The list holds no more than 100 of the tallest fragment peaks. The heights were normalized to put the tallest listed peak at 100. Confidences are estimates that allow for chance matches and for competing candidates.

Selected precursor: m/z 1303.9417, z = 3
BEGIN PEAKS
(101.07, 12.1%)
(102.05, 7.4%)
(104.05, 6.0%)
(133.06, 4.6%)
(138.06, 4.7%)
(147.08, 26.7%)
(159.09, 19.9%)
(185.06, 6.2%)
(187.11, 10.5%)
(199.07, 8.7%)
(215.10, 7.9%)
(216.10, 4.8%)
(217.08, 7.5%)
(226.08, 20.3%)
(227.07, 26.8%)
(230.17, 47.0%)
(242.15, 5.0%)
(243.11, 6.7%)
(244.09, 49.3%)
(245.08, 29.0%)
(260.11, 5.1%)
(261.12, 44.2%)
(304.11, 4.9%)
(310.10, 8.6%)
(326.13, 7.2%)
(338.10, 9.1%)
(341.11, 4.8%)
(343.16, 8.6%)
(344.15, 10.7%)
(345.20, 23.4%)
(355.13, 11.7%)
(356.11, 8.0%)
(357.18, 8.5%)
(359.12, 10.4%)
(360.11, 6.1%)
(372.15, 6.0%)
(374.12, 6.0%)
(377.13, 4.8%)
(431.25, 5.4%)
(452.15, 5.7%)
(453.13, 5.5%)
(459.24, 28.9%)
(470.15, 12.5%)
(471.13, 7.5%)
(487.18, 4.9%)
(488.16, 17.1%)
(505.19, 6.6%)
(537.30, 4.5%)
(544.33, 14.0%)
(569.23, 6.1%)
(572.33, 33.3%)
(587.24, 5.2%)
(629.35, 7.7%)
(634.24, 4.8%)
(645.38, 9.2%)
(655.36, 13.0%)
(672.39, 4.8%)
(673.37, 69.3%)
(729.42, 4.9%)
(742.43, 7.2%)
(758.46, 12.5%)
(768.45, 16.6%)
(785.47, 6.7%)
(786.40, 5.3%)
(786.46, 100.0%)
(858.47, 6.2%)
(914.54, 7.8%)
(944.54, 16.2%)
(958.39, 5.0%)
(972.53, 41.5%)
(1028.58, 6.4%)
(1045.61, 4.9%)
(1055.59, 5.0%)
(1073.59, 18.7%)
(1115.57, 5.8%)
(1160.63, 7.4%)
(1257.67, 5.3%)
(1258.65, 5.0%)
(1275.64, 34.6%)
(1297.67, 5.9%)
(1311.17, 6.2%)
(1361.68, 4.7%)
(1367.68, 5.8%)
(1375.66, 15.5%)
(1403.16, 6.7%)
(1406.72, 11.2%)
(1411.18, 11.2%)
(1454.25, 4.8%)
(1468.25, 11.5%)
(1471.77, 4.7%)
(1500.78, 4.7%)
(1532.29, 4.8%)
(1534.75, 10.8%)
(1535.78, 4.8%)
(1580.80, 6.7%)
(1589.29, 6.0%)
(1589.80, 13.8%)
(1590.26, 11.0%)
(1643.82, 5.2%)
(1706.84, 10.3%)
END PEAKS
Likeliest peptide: [TMT6plex]-DNLTLWTSDMQGDGEEQNK[TMT6plex]EALQDVEDENQ, 99%
Mods: a TMT 6/10/11-plex tag on the N-terminus and a TMT 6/10/11-plex tag on K19; Formula: C156[13C]8H255N41[15N]2O65S; Monoisotopic mass: 3908.7900 Da; Mass error: +3.4 ppm; Share of listed intensity explained: 72%; Bond coverage: 16 of 29; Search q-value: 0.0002; Protein match: 14-3-3 protein epsilon (Ywhae, P62260); Location: 226-255; Protein's organism: Rattus norvegicus; Precursor neutral mass: 3908.803 Da; Residues whose order the peaks leave open: M10-Q11, G12-E20, L22-V25, D27-E28
Interpreted peaks:
| m/z | ion |
|---|---|
| 786.46 | b5 |
| 673.37 | b4 |
| 244.09 | y2-NH3 |
| 230.17 | whole tag |
| 261.12 | y2 |
| 972.53 | b6 |
| 1275.64 | b9 |
| 572.33 | b3 |
| 245.08 | internal-ED |
| 459.24 | b2 |
| 227.07 | internal-ED-H2O |
| 147.08 | y1 |
| 345.20 | b1 |
| 159.09 | imm. W |
| 1073.59 | b7 |
| 488.16 | y4-NH3 |
| 768.45 | b5-H2O |
| 944.54 | a6 |
| 1375.66 | b20++ |
| 544.33 | a3 |
| 655.36 | b4-H2O |
| 758.46 | a5 |
| 101.07 | imm. Q |
| 1411.18 | b21++ |
| 1534.75 | b11 |
| 344.15 | internal-DVE |
| 187.11 | internal-DV-CO |
| 359.12 | internal-DEN |
| 645.38 | a4 |
| 343.16 | internal-QDV |
| 357.18 | internal-LQD |
| 356.11 | internal-EDE-H2O |
| 215.10 | internal-DV |
| 217.08 | internal-ED-CO |
| 102.05 | imm. E |
| 1160.63 | b8 |
| 326.13 | internal-DVE-H2O |
| 243.11 | y2-H2O |
| 505.19 | y4 |
| 374.12 | internal-EDE |
| 104.05 | imm. M |
| 372.15 | y3-H2O |
| 431.25 | a2 |
| 260.11 | internal-MQ |
| 242.15 | internal-LQ |
| 304.11 | internal-TSD |
| 487.18 | y4-H2O |
| 341.11 | internal-DEN-H2O |
| 672.39 | internal-NK[TMT6plex]EA |
| 634.24 | y5 |

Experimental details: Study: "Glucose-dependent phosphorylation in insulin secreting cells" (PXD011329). The specimen is from Rattus norvegicus. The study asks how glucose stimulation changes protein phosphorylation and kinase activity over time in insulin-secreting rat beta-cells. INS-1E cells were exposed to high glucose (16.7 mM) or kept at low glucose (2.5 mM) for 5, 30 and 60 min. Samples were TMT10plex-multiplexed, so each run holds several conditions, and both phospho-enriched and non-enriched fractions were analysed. The sample: strain: INS-1E; material: cell lysate; medium: Krebs-Ringer bicarbonate HEPES buffer; extract: TiO2 phosphopeptide-enriched; multiplexed conditions: high glucose 16.7 mM and low glucose 2.5 mM at 5, 30 and 60 min. The peptides come from proteins digested with trypsin. Spectra were acquired on LTQ Orbitrap Elite.